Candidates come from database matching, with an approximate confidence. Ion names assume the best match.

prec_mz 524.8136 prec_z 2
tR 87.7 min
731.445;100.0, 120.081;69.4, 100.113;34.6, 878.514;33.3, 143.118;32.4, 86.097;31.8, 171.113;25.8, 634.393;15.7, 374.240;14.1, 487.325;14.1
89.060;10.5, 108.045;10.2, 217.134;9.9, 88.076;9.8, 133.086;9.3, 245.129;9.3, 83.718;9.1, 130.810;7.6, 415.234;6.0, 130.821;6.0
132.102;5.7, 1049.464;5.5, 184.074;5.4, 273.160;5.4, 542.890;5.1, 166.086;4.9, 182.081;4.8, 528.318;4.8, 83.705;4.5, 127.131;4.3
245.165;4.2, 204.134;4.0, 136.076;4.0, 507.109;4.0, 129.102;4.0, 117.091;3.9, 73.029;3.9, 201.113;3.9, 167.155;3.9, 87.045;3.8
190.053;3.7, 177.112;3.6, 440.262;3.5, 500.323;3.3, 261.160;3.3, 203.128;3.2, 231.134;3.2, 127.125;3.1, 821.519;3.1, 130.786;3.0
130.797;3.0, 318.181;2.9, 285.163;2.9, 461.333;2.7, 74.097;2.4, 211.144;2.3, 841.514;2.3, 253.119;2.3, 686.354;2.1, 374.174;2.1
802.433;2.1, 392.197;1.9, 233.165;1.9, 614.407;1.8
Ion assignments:
ion	m/z
y2 +GK	204.134
y4 +GL	374.240
y5 +I	487.325
y6 +F	634.393
y7 +P	731.445
y8 +F	878.514
b2 +AV	171.113
b3 +F	318.181
b4 +P	415.234
y1-H2O	129.102
a2	143.118
int. FP-CO	217.134
int. FI-CO	233.165
int. FP	245.129
int. FI	261.160
int. FPF	392.197
int. PFIGL	528.318
immonium L/I	86.097
immonium F	120.081
Ranked matches:
1) AVFPFIGLGK - 99%
Theoretical neutral mass: 1047.6117 Da
Precursor error: +0.9 ppm
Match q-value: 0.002
Protein match: Lysosomal dipeptide transporter MFSD1 (MFSD1, Q9H3U5)
Residues: 279-288
Protein's organism: Homo sapiens
Order taken from the database: A1-V2, G7-L8, G9-K10

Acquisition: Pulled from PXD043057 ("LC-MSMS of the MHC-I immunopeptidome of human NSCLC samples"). The sample is from Homo sapiens. Sample conditions: material: lung tumor tissue; clinical group: non-small cell lung carcinoma; extract: MHC class I immunoprecipitation (W6/32), eluted peptides. The samples were not digested with a protease. MS instrument: orbitrap.